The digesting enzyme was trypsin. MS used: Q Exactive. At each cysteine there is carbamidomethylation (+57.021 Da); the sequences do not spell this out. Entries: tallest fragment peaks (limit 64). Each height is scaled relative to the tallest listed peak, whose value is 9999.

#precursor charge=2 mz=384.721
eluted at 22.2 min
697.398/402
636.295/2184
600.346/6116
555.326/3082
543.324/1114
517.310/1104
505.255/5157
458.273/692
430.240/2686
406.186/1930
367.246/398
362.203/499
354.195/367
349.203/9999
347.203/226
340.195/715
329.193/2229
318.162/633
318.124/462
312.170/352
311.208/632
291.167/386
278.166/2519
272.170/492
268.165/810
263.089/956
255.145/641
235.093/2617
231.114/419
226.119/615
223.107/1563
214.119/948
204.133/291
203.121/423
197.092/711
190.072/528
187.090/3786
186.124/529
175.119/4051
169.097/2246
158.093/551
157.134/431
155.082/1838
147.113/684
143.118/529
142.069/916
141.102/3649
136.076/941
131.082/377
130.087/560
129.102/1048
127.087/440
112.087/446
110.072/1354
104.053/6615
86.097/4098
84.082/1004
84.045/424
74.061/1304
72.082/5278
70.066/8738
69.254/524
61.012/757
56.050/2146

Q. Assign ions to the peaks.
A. y1 (175.119) | y3 (329.193) | y4 (430.240) | y5 (543.324) | y6 (600.346) | y7 (697.398) | y7^2+ (349.203) | b2 (169.097) | b3 (226.119) | y1-NH3 (158.093) | y3-NH3 (312.170) | y7-H2O^2+ (340.195) | a2 (141.102) | int PG-CO (127.087) | int PG (155.082) | int PGL (268.165) | imm P (70.066) | imm T (74.061) | imm L/I (86.097) | imm R-NH3 (112.087)

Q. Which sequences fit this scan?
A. APGLTPGR 98%

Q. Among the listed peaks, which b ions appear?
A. b2 and b3.